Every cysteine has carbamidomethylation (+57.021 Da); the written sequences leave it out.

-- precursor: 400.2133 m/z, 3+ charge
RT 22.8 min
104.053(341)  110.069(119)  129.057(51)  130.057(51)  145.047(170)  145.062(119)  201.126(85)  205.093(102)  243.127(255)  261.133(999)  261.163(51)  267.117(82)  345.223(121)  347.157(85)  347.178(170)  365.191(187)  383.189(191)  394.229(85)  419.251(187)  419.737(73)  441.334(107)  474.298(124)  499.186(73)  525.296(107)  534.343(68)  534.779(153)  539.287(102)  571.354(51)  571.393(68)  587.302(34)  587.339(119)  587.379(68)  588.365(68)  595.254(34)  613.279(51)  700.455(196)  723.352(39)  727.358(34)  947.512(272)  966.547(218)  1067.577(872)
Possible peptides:
1. MTEHILELGR 0.99
Modifications: none; Chemical formula: C51H87N15O16S; Calculated monoisotopic mass: 1197.6176 Da; Mass error: +0.4 ppm; Matched intensity: 38%; Cleavages seen: 6 of 9; Measured neutral mass: 1197.618 Da
Fragment ions:
104.053(341) [imm(M)]  110.069(119) [imm(H)]  129.057(51) [?]  130.057(51) [?]  145.047(170) [?]  145.062(119) [?]  201.126(85) [?]  205.093(102) [a2]  243.127(255) [?]  261.133(999) [?]  261.163(51) [?]  267.117(82) [?]  345.223(121) [y3]  347.157(85) [?]  347.178(170) [?]  365.191(187) [?]  383.189(191) [?]  394.229(85) [?]  419.251(187) [y7^2]  419.737(73) [?]  441.334(107) [?]  474.298(124) [?]  499.186(73) [b4]  525.296(107) [y9-H2O^2]  534.343(68) [?]  534.779(153) [?]  539.287(102) [?]  571.354(51) [?]  571.393(68) [?]  587.302(34) [?]  587.339(119) [y5]  587.379(68) [?]  588.365(68) [?]  595.254(34) [?]  613.279(51) [?]  700.455(196) [y6]  723.352(39) [?]  727.358(34) [?]  947.512(272) [?]  966.547(218) [y8]  1067.577(872) [y9]

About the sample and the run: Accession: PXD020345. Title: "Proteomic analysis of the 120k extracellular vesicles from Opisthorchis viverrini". The origin of the sample is Opisthorchis viverrini. The sample: material: 120k extracellular vesicles from adult worm excretory/secretory products; medium: RPMI 1640 with 1% glucose; extract: intravesicular cargo proteins (sonication release); fraction: gel slice 3. Enzymatic digestion was performed using trypsin. The instrument used was TripleTOF 6600.